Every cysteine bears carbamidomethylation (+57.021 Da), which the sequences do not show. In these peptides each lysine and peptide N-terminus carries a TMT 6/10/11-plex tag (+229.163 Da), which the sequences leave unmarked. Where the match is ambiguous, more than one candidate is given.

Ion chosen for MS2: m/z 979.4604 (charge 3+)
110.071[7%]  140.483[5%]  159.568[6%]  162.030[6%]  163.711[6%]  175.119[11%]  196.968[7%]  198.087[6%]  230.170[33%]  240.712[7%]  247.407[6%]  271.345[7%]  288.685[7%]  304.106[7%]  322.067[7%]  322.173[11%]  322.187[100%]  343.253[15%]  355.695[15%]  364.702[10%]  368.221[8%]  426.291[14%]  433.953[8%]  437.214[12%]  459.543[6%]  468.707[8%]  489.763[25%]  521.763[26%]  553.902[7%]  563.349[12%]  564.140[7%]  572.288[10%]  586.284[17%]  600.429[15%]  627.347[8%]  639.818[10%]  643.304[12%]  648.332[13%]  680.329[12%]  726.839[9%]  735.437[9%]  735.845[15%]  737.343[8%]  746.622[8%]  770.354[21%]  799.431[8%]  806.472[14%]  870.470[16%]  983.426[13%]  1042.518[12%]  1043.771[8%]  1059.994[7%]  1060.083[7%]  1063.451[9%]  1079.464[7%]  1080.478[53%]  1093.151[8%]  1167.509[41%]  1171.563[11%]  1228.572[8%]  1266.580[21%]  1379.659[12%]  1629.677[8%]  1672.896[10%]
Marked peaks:
110.071  imm(H)
175.119  y1
230.170  intact tag
322.187  y2
343.253  b1
355.695  b4-18^2
364.702  b4^2
426.291  b2-64
437.214  y3
521.763  b8^2
563.349  b3-64
586.284  b9^2
627.347  b3
643.304  b11^2
726.839  b13-18^2
735.437  b5-64
735.845  b13^2
770.354  b14-18^2
799.431  b5
806.472  b6-64
870.470  b6
983.426  y8
1042.518  b8
1063.451  y9-17
1080.478  y9
1167.509  y10
1171.563  b9
1228.572  b10
1266.580  y11
1379.659  y12
Possible sequences:
* LM(ox)HTAAGDEGGGQSLVSPGSCLEDFR	90%
* LMH(ox)TAAGDEGGGQSLVSPGSCLEDFR	10%
The doubt is over which residue is modified.
Mods: oxidation on M2; Precursor mass error: -1.7 ppm; Intensity explained: 66%; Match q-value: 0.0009; Source protein: Collagen alpha-2(IV) chain (Col4a2, P08122); Species: Mus musculus; Observed mass: 2935.359 Da; Order not fixed by the main ion series: M2-H3, G7-D8, G12-Q13, G19-E23

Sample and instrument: Source organism: Mus musculus. The sample: strain: C57BL/6J; genotype: wild type. Digestion protease: trypsin. What were the spectra measured on? Orbitrap Fusion Lumos.